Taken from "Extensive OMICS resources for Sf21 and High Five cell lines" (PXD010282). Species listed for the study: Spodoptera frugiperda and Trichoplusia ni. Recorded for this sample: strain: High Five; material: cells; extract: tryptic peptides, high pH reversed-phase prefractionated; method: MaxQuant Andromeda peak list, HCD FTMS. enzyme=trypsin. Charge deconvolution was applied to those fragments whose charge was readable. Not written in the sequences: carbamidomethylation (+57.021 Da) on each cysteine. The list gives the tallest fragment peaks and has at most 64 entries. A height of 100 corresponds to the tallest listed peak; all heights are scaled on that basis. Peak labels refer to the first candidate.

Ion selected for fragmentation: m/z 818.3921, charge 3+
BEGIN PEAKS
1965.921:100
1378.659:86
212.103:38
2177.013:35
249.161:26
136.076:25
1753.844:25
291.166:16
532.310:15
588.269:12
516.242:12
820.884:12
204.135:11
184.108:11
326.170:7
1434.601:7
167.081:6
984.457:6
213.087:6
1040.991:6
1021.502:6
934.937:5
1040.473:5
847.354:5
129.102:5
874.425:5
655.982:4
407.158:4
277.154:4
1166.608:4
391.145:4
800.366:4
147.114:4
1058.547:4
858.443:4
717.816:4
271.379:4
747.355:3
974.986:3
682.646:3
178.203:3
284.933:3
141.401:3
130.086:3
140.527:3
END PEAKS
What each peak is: [(129.102, "y1-H2O"), (130.086, "y1-NH3"), (136.076, "imm. Y"), (147.114, "y1"), (184.108, "int PN-CO"), (204.135, "y2"), (212.103, "int PN"), (213.087, "int PD"), (249.161, "a2"), (277.154, "b2"), (291.166, "y3"), (326.170, "int PDL"), (532.310, "y5"), (588.269, "int PDLFD"), (747.355, "y13(2+)"), (820.884, "y14(2+)"), (934.937, "y16(2+)"), (1378.659, "y12"), (1753.844, "y15"), (1965.921, "y17"), (2177.013, "y19")]
Sequence: IYPNPDLFDPDRFDTDLQSGK 99%
Formula: C110H161N27O37
Theoretical neutral mass: 2452.1547 Da
Matched intensity: 80%
Cleavages seen: 11 of 20
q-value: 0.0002
From protein: unspecific monooxygenase (LOC113492981, A0A7E5VE30)
Organism: Trichoplusia ni
Precursor neutral mass: 2452.154 Da
Residues the ladder does not order: I1-Y2, P3-N4, P10-D16, L17-Q18